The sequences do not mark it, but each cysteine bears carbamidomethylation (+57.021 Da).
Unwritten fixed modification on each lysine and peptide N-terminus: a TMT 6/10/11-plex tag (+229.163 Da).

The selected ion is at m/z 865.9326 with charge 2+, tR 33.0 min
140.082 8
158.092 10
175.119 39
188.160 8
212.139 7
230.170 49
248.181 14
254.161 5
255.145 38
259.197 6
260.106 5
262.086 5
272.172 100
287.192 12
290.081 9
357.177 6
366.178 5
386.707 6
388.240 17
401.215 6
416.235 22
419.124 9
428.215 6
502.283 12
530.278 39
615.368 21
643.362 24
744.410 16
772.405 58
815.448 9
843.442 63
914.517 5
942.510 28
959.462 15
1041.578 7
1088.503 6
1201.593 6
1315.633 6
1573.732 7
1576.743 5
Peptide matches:
1. GENLEAVVCEEPR 99%
Mods: only the fixed ones
Precursor mass error: -0.1 ppm
Residues whose order the peaks leave open: C9-E10
Explained peaks:
175.12 → y1
272.17 → y2
401.22 → y3
959.46 → y8
1088.50 → y9
1315.63 → y11
287.19 → b1
416.24 → b2
530.28 → b3
643.36 → b4
772.41 → b5
843.44 → b6
942.51 → b7
1041.58 → b8
158.09 → y1-17
254.16 → y2-18
255.15 → y2-17
259.20 → a1
388.24 → a2
502.28 → a3
615.37 → a4
744.41 → a5
815.45 → a6
914.52 → a7
260.11 → VC internal
262.09 → CE-28 internal
290.08 → CE internal
357.18 → ENL internal
419.12 → CEE internal
428.22 → NLEA internal
230.17 → tag ion

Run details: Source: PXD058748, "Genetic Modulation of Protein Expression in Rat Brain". Source species: Rattus norvegicus. Sample conditions: material: whole brain. Digestion was done with trypsin. The instrument in this experiment was Orbitrap Fusion; ions were fragmented by HCD.